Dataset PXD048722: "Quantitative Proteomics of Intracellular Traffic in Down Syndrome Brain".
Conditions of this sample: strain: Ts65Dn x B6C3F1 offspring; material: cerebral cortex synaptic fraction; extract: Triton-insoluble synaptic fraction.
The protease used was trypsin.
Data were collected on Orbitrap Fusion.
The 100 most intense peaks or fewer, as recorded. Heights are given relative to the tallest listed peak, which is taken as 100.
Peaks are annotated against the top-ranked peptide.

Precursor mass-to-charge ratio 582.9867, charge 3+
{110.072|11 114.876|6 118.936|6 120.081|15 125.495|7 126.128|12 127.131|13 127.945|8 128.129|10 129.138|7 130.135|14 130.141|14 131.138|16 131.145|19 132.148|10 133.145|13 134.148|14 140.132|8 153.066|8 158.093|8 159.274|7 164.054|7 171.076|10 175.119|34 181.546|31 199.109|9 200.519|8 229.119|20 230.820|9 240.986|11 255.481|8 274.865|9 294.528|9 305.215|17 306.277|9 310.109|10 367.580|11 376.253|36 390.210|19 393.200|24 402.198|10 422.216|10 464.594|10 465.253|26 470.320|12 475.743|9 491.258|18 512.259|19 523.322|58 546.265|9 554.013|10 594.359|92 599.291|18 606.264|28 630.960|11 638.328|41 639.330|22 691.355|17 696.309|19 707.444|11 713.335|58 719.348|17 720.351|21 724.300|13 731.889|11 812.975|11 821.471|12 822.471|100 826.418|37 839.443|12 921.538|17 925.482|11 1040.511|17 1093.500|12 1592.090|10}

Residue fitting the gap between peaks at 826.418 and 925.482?
Difference 99.064, in line with valine (V) (residue mass 99.068).

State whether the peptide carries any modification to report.
Yes. Reportable: a TMTpro tag on the N-terminus.

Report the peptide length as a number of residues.
Number of residues: 13.

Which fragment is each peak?
175.119 y(1) +R, 512.259 y(4) +AHE, 599.291 y(5) +S, 713.335 y(6) +N, 826.418 y(7) +I, 925.482 y(8) +V, 1040.511 y(9) +D, 376.253 b(1) +(+304.21)-A, 523.322 b(2) +F, 594.359 b(3) +A, 707.444 b(4) +L, 822.471 b(5) +D, 921.538 b(6) +V, 158.093 y(1)-NH3, 696.309 y(6)-NH3, 229.119 int. LD, 110.072 Imm-H, 120.081 Imm-F, 305.215 whole tag, 126.128 reporter ion, 127.131 reporter ion, 128.129 reporter ion, 129.138 reporter ion, 130.135 reporter ion, 130.141 reporter ion, 131.138 reporter ion, 131.145 reporter ion, 132.148 reporter ion, 133.145 reporter ion, 134.148 reporter ion

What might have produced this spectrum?
(+304.21)-AFALDVINSAHER
Probability: 99%
Close rivals: none

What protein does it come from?
Inorganic pyrophosphatase 2, mitochondrial (Ppa2, Q91VM9), residues 257 to 269.

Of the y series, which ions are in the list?
y1, y4, y5, y6, y7, y8 and y9.

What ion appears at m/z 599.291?
The peak at m/z 599.291 comes from y(5), that is, the last 5 residues (SAHER), charge 1+.